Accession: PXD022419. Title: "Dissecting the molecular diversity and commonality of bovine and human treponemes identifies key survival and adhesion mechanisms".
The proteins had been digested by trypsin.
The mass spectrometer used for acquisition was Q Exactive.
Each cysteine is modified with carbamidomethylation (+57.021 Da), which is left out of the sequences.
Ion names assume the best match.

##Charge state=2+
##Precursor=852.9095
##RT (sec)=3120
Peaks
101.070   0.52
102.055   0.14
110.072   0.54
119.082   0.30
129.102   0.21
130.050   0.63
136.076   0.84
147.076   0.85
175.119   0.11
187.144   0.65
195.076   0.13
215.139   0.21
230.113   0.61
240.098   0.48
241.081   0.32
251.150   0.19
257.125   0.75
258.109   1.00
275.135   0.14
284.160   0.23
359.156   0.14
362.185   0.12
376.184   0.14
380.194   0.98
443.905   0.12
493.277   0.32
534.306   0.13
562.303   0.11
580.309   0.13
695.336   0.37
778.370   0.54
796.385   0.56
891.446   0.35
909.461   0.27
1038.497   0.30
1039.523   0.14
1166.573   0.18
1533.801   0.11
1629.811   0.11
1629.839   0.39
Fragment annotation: 101.07 (imm(Q)), 102.06 (imm(E)), 110.07 (imm(H)), 130.05 (y1-NH3), 136.08 (imm(Y)), 147.08 (y1), 215.14 (a2), 230.11 (int. TQ), 251.15 (int. HL), 257.13 (y2-H2O), 258.11 (y2-NH3), 275.14 (y2), 359.16 (y3-NH3), 362.19 (b3-H2O), 376.18 (y3), 380.19 (b3), 493.28 (b4), 562.30 (b5-H2O), 580.31 (b5), 695.34 (b6), 778.37 (b7-H2O), 796.39 (b7), 891.45 (b8-H2O), 909.46 (b8), 1166.57 (b10)
Peptide matches: {"LEHLSDTIEQYTQQ": "99%"}
Molecular formula: C73H113N19O28 | Theoretical neutral mass: 1703.8002 Da | Explained intensity: 74% | Cleavages seen: 10 of 13 | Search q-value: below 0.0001 | Source protein: Cell division protein DedD (FUT82_00650, A0A0B7GUI1) | Residues whose order the peaks leave open: L1-H3, E9-Q10